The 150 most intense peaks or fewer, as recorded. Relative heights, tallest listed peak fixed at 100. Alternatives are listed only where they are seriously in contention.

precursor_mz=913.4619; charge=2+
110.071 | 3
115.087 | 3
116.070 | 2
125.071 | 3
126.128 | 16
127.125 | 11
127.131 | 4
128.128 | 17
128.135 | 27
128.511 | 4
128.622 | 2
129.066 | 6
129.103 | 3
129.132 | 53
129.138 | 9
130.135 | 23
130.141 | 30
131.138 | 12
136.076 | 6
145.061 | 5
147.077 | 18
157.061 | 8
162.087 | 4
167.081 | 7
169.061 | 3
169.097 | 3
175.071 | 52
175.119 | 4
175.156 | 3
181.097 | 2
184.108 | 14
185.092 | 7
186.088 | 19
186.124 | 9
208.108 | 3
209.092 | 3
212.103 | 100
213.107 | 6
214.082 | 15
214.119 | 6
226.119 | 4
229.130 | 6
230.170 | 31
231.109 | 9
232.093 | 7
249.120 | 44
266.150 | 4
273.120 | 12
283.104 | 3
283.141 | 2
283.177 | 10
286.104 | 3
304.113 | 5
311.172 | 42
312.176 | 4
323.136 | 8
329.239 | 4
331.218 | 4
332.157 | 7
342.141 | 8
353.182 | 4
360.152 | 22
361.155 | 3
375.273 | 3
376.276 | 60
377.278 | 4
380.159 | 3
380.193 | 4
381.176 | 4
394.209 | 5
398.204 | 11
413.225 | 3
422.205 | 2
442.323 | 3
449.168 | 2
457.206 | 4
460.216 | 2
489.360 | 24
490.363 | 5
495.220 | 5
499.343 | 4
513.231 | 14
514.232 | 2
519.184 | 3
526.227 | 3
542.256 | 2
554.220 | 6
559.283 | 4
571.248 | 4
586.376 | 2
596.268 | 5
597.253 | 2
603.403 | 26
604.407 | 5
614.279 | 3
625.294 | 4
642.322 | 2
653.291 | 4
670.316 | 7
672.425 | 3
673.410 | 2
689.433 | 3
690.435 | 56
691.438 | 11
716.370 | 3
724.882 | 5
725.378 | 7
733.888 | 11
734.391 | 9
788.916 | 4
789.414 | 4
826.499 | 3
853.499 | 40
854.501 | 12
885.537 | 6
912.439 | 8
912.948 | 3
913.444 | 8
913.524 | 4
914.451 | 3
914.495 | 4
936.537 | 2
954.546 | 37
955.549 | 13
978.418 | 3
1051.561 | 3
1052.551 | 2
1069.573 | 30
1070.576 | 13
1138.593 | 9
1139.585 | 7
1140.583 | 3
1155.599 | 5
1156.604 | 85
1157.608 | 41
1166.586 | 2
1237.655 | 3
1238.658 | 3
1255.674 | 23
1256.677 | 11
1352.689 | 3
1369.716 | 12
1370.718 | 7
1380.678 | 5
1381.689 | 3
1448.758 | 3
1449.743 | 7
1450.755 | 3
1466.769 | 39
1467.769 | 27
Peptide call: SSGQPNVSDTYSNIK(tmt)
Confidence: 99%
PTMs: a TMT 6/10/11-plex tag on K15; Calculated monoisotopic mass: 1824.9057 Da; Precursor error: +2.0 ppm; Bonds covered: 13 of 14; Protein: Nitrogen regulatory protein P-II (Synpcc7942_1476, Q31N63); Location: 47-61; Species: Synechococcus elongatus; Residues whose order the peaks leave open: none
Matched peaks: 126.128 reporter ion; 127.125 reporter ion; 127.131 reporter ion; 128.128 reporter ion; 128.135 reporter ion; 129.132 reporter ion; 129.138 reporter ion; 130.135 reporter ion; 130.141 reporter ion; 131.138 reporter ion; 136.076 imm(Y); 145.061 int(SG); 147.077 a2; 157.061 b2-H2O; 175.071 b2; 184.108 int(PN-CO); 186.088 int(GQ); 186.124 int(NV-CO); 212.103 int(PN); 213.107 int(PN) M+1; 214.082 b3-H2O; 214.119 int(NV); 226.119 int(QP); 230.170 intact tag; 232.093 b3; 273.120 int(SGQ); 283.141 int(GQP); 286.104 int(SDT-H2O); 304.113 int(SDT); 311.172 int(PNV); 312.176 int(PNV) M+1; 332.157 a4; 342.141 b4-H2O; 360.152 b4; 361.155 b4 M+1; 376.276 y1; 377.278 y1 M+1; 398.204 int(PNVS); 457.206 b5; 489.360 y2; 490.363 y2 M+1; 513.231 int(PNVSD); 514.232 int(PNVSD) M+1; 554.220 b6-NH3; 571.248 b6; 586.376 y3-NH3; 603.403 y3; 604.407 y3 M+1; 614.279 int(PNVSDT); 642.322 a7; 653.291 b7-NH3; 670.316 b7; 672.425 y4-H2O; 673.410 y4-NH3; 690.435 y4; 691.438 y4 M+1; 724.882 y11-H2O++; 725.378 y11-NH3++; 733.888 y11++; 734.391 y11++ M+1; 788.916 y12-H2O++; 789.414 y12-H2O++ M+1; 853.499 y5; 854.501 y5 M+1; 936.537 y6-H2O; 954.546 y6; 955.549 y6 M+1; 1051.561 y7-H2O; 1052.551 y7-NH3; 1069.573 y7; 1070.576 y7 M+1; 1138.593 y8-H2O; 1139.585 y8-H2O M+1; 1140.583 y8-H2O M+2; 1156.604 y8; 1157.608 y8 M+1; 1237.655 y9-H2O; 1238.658 y9-NH3; 1255.674 y9; 1256.677 y9 M+1; 1352.689 y10-NH3; 1369.716 y10; 1370.718 y10 M+1; 1448.758 y11-H2O; 1449.743 y11-NH3; 1450.755 y11-NH3 M+1; 1466.769 y11; 1467.769 y11 M+1

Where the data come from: The sample was obtained from Synechococcus elongatus PCC 7942 = FACHB-805. Sample details: strain: PCC 7942; time: dawn; extract: soluble supernatant fraction. The protein sample was treated with trypsin for digestion. For these measurements the instrument was Orbitrap Fusion Lumos and fragmentation was done by HCD.